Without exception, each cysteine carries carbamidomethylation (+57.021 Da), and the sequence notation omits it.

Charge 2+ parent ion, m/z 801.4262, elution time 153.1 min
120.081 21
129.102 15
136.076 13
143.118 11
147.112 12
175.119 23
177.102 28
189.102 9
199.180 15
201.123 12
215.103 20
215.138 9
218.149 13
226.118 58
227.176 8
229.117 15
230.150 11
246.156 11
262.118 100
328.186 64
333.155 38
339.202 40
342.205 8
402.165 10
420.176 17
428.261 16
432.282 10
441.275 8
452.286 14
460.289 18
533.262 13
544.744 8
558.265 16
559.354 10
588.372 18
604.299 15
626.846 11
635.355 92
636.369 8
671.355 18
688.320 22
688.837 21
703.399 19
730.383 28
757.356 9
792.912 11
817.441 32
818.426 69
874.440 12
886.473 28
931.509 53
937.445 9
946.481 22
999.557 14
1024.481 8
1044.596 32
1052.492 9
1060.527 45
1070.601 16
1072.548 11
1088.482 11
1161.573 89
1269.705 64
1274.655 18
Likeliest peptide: VDLLTNEEEVTLAR, 0.99
Mods: none
Chemical formula: C68H116N18O26
Calculated mass: 1600.8308 Da
Share of listed intensity explained: 25%
Neutral mass: 1600.838 Da
Assignments: {"y(1)": 175.119, "b(2)": 215.103, "y(2)": 246.156, "b(3)": 328.186, "internal DLL": 342.205, "b(4)": 441.275, "y(4)": 460.289, "y(5)": 559.354, "precursor-NH3++": 792.912, "y(7)": 817.441, "y(8)": 946.481, "y(9)": 1060.527, "y(10)": 1161.573, "y(11)": 1274.655}

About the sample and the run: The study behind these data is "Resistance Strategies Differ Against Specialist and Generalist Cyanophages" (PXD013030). Sample conditions: organism: Synechococcus; treatment: cyanophage infection. The sample was digested using trypsin. For these measurements the instrument was Q Exactive and fragmentation was done by HCD.